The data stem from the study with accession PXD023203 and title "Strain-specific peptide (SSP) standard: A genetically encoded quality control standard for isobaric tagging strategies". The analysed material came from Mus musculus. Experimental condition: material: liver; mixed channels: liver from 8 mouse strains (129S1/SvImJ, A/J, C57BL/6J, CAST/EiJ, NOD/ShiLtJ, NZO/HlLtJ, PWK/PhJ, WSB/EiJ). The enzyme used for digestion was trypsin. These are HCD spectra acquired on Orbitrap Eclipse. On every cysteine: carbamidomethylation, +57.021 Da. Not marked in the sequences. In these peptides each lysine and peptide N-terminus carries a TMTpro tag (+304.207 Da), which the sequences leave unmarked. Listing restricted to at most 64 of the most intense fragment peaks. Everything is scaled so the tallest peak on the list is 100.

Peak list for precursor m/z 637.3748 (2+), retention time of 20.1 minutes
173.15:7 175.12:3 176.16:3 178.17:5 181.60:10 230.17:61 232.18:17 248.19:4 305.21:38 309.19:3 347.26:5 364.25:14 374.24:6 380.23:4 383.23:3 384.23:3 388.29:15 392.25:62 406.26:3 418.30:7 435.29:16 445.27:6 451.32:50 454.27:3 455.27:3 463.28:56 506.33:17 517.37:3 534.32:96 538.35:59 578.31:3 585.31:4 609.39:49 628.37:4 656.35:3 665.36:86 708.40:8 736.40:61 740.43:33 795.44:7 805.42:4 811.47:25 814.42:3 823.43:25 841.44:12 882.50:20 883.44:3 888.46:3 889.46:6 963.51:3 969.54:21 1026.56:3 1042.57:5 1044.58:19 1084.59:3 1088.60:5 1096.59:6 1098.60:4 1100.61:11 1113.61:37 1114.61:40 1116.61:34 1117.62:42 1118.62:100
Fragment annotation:
451.32,y1 +K
538.35,y2 +S
609.39,y3 +A
740.43,y4 +M
811.47,y5 +A
882.50,y6 +A
392.25,b1 +S
463.28,b2 +A
534.32,b3 +A
665.36,b4 +M
736.40,b5 +A
823.43,b6 +S
445.27,b2-H2O
805.42,b6-H2O
364.25,a1
435.29,a2
506.33,a3
708.40,a5
795.44,a6
628.37,precursor-H2O^2
305.21,whole tag
Sequences that fit:
1. SAAMASK - firm
Formula: C42[13C]14H98N10[15N]4O16S | Precursor mass error: -0.5 ppm | Bond coverage: 6 of 6 | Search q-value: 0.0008 | From protein: UDP-glucuronosyltransferase 3A2 (Ugt3a2, Q8JZZ0) | Location: 435-441 | Protein's organism: Mus musculus | Observed mass: 1272.735 Da